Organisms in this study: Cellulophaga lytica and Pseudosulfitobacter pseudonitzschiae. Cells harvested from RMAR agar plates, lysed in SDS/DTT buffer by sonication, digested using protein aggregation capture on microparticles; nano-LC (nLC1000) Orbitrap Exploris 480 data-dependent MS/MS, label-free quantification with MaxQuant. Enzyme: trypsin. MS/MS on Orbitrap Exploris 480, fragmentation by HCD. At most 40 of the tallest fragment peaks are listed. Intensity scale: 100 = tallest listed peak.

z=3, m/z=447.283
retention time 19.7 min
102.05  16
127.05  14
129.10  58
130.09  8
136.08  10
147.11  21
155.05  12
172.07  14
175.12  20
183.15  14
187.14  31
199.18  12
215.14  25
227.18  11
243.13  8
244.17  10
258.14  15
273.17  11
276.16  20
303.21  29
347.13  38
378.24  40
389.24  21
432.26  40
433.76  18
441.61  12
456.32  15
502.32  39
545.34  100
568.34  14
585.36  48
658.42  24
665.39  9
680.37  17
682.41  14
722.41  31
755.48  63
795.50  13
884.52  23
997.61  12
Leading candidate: KTLIEPIIEKR
Posterior probability: 99%
Modifications: none
Chemical formula: C61H110N16O17
Calculated mass: 1338.8235 Da
Share of listed intensity explained: 66%
Backbone bonds with an ion: 8 of 10
Protein match: Methylmalonyl-CoA mutase (Celly_0245, F0RH42)
Protein positions: 431-441
Taxon: Cellulophaga lytica
Measured neutral mass: 1338.827 Da
Interpreted peaks: {"imm(E)": 102.05, "y1": 175.12, "int TL-CO": 187.14, "int LI-CO": 199.18, "int TL": 215.14, "int LI": 227.18, "int IE": 243.13, "int EK": 258.14, "y4++": 273.17, "y2": 303.21, "y6++": 378.24, "y3": 432.26, "y7-H2O++": 433.76, "p-NH3+++": 441.61, "b4": 456.32, "y4": 545.34, "b5-NH3": 568.34, "b5": 585.36, "y5": 658.42, "b6-NH3": 665.39, "b6": 682.41, "y6": 755.48, "b7": 795.50, "y7": 884.52, "y8": 997.61}